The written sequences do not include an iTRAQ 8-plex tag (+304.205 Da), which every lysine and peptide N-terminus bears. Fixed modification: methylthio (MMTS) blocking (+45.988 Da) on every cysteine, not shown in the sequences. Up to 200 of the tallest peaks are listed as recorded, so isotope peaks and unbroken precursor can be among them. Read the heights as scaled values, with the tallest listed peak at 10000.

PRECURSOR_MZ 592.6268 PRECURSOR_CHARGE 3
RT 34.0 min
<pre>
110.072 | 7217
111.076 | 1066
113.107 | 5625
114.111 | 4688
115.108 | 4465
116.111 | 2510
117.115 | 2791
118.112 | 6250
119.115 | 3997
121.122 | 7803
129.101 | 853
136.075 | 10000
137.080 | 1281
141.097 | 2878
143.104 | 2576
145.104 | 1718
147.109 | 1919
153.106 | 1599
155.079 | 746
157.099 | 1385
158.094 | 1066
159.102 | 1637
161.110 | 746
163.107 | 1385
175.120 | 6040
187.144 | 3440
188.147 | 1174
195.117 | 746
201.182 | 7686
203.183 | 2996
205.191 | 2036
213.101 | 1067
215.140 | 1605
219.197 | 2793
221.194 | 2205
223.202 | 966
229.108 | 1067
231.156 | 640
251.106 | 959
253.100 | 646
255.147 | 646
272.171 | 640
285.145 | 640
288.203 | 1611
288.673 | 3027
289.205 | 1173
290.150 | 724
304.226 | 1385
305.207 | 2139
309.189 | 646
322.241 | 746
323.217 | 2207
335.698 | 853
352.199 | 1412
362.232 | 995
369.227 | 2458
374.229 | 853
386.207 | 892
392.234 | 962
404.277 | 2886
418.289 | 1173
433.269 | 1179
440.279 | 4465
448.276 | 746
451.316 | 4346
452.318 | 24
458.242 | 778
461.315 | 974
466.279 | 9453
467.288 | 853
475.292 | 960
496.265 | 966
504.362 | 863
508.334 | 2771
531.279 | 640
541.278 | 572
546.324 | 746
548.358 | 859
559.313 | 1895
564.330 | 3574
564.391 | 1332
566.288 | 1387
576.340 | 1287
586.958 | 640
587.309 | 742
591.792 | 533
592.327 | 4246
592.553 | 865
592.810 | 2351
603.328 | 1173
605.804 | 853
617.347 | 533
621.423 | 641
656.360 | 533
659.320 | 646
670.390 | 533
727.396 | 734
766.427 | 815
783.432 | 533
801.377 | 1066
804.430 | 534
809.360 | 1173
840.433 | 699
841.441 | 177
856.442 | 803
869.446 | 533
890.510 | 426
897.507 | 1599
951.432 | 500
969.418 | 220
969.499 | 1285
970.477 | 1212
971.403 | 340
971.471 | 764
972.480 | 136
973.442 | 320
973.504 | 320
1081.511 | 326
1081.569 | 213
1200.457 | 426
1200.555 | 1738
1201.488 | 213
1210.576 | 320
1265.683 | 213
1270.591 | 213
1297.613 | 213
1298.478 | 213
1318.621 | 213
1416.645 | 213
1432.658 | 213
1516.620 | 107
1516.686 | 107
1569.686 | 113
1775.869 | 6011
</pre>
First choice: RDPMYNEYLDR [0.99]
Elemental formula: C70[13C]7H118N21[15N]O24S; Precursor error: -1.7 ppm; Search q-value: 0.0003; Observed mass: 1774.859 Da; Residues whose order the peaks leave open: P3-M4, Y5-N6, Y8-L9
Identified fragments: 175.120 [y1+]; 290.150 [y2+]; 566.288 [y4+]; 1200.555 [y9+]; 461.315 [b1+]; 231.156 [b1++]; 576.340 [b2+]; 288.673 [b2++]; 804.430 [b4+]; 541.278 [b6++]; 1210.576 [b7+]; 605.804 [b7++]; 801.377 [b10++]; 158.094 [y1-NH3+]; 386.207 [y3-NH3+]; 559.313 [b2-NH3+]; 656.360 [b3-NH3+]; 586.958 [precursor-NH3+++]; 1775.869 [precursor+]; 136.075 [Imm-Y]; 113.107 [reporter]; 114.111 [reporter]; 115.108 [reporter]; 116.111 [reporter]; 117.115 [reporter]; 118.112 [reporter]; 119.115 [reporter]; 121.122 [reporter]; 137.080 [Imm-Y 13C]

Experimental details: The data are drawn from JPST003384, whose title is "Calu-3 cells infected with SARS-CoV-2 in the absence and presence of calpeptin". Sample: Homo sapiens. The protein sample was treated with trypsin for digestion. These spectra were measured on TripleTOF 5600.